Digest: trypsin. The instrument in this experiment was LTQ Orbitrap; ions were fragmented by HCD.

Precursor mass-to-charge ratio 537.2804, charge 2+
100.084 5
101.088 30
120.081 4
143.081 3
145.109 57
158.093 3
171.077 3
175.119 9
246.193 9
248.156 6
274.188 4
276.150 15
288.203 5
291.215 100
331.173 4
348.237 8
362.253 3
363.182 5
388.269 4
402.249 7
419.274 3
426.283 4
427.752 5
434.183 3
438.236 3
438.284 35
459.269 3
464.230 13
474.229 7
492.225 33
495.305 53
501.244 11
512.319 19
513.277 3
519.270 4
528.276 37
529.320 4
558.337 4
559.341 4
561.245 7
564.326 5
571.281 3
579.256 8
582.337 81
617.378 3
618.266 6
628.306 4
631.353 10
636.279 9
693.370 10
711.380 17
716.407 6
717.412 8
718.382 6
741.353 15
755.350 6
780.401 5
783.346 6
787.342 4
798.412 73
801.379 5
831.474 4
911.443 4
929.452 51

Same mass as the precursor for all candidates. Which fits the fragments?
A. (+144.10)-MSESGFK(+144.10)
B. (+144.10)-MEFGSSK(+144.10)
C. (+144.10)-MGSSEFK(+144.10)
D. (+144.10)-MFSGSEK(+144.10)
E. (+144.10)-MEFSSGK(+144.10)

Which one? A, (+144.10)-MSESGFK(+144.10).

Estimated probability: 99%
Peak assignments:
291.215	y1
438.284	y2
495.305	y3
582.337	y4
711.380	y5
798.412	y6
276.150	b1
363.182	b2
492.225	b3
579.256	b4
636.279	b5
783.346	b6
274.188	y1-17
564.326	y4-18
693.370	y5-18
780.401	y6-18
561.245	b4-18
618.266	b5-18
248.156	a1
464.230	a3
755.350	a6
528.276	precursor-18^2+
120.081	imm F
145.109	tag ion